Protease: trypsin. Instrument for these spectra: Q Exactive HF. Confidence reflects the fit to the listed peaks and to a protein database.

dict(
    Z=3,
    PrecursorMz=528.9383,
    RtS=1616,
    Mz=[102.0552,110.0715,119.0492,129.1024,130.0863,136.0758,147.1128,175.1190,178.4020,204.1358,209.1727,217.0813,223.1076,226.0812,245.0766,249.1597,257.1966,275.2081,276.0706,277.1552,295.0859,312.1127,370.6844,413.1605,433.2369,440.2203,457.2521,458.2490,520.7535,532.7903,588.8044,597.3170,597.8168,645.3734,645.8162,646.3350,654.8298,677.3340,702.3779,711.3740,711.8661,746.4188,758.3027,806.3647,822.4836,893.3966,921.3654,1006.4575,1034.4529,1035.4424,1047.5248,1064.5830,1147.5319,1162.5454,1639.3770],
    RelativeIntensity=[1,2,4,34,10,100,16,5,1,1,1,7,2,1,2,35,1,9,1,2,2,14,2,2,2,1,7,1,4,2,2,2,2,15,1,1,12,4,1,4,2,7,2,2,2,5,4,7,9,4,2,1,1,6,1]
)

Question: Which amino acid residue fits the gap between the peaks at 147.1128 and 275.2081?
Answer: Gap 128.0953: lysine (K), residue mass 128.0950.

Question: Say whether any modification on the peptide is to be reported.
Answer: Negative.

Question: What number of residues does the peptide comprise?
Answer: Residue count: 12.

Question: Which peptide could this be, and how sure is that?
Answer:
1. YIDENQDRYIKK | 99%

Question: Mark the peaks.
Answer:
102.0552  immonium E
129.1024  y1-H2O
130.0863  y1-NH3
136.0758  immonium Y
147.1128  y1
217.0813  internal DE-CO
245.0766  internal DE
249.1597  a2
257.1966  y2-H2O
275.2081  y2
277.1552  b2
532.7903  y8 2+
588.8044  y9-NH3 2+
597.3170  y9 2+
597.8168  y9 2+ isotope
654.8298  y10 2+
711.3740  y11 2+
822.4836  y6
1006.4575  a8
1034.4529  b8
1064.5830  y8

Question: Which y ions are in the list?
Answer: y1, y2, y6, y8, y9, y10 and y11.

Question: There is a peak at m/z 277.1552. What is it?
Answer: m/z 277.1552: b2, the first 2 residues (YI), charge 1+.